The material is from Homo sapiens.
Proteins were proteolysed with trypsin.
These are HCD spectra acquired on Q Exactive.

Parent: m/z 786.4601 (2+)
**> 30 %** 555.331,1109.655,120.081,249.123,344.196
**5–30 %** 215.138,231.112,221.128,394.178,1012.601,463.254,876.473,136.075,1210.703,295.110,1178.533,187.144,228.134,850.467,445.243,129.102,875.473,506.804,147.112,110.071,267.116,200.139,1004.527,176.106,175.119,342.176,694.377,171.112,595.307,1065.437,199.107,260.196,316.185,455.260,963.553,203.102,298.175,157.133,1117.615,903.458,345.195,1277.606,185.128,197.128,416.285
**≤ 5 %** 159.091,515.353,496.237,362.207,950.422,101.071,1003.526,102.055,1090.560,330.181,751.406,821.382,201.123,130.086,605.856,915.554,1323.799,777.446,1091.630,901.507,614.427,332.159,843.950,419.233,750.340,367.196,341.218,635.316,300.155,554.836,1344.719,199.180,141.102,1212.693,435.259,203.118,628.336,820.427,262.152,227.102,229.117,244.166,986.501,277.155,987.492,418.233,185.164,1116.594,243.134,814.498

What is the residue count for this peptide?
Its length is 15 residues.

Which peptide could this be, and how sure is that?
FTITPPTAQ[+0.9840]VVGVLK
Assignment confidence: 0.98
Could also be: none close

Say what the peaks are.
147.112 → y1
260.196 → y2
416.285 → y4
515.353 → y5
614.427 → y6
814.498 → y8
915.554 → y9
1012.601 → y10
506.804 → y10^2
1109.655 → y11
555.331 → y11^2
1210.703 → y12
605.856 → y12^2
249.123 → b2
362.207 → b3
463.254 → b4
129.102 → y1-H2O
130.086 → y1-NH3
231.112 → b2-H2O
344.196 → b3-H2O
445.243 → b4-H2O
221.128 → a2
435.259 → a4
777.446 → prec-H2O^2
171.112 → internal-TP-CO
187.144 → internal-TI-CO
197.128 → internal-TI-H2O
199.107 → internal-TP
201.123 → internal-Q[+0.9840]V-CO
215.138 → internal-TI
229.117 → internal-Q[+0.9840]V
298.175 → internal-TIT-H2O
300.155 → internal-AQ[+0.9840]V
316.185 → internal-TIT
367.196 → internal-PPTA
496.237 → internal-PPTAQ[+0.9840]
595.307 → internal-PPTAQ[+0.9840]V
120.081 → imm. F

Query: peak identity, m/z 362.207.
What appears at m/z 362.207 is b3, namely the first 3 residues (FTI), charge 1+.

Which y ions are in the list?
y1, y2, y4, y5, y6, y8, y9, y10, y11 and y12.

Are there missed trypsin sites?
There are none.